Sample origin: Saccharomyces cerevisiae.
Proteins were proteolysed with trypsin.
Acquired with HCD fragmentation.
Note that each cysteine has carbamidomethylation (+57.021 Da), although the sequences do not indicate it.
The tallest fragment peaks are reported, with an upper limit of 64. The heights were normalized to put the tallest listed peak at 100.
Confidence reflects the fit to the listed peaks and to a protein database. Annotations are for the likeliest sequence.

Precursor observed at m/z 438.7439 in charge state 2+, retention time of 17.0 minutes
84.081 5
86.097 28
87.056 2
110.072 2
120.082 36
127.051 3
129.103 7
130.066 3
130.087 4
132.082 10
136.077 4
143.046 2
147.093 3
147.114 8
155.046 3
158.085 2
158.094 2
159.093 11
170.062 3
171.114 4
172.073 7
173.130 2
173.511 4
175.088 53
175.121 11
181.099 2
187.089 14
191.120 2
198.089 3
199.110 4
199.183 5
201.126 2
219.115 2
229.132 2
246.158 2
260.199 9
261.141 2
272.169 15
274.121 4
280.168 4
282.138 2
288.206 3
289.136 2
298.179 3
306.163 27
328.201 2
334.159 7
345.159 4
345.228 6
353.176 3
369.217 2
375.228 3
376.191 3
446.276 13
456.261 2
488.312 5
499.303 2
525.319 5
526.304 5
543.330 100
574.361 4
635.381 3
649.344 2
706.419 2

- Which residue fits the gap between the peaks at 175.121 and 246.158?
  Difference 71.037, in line with alanine (A) (residue mass 71.037).

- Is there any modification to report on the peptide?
  No reportable modification.

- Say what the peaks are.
  120.082 F immonium, 158.094 y1-NH3, 159.093 W immonium, 171.114 int. VA, 173.130 int. TV-CO, 175.121 y1, 181.099 int. PT-H2O, 199.110 int. PT, 201.126 int. TV, 229.132 y2-NH3, 246.158 y2, 272.169 y5^2, 280.168 int. PTV-H2O, 298.179 int. PTV, 306.163 a2, 328.201 y3-NH3, 334.159 b2, 345.228 y3, 369.217 int. PTVA, 446.276 y4, 525.319 y5-H2O, 526.304 y5-NH3, 543.330 y5

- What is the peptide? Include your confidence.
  {"FWPTVAR": 0.99}

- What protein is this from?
  Glycine dehydrogenase (decarboxylating), mitochondrial (GCV2, P49095), residues 1003 to 1009.

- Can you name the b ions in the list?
  b2.

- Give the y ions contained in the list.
  y1, y2, y3, y4 and y5.

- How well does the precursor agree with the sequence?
  Error in ppm: +9.0 (calculated m/z 438.7400).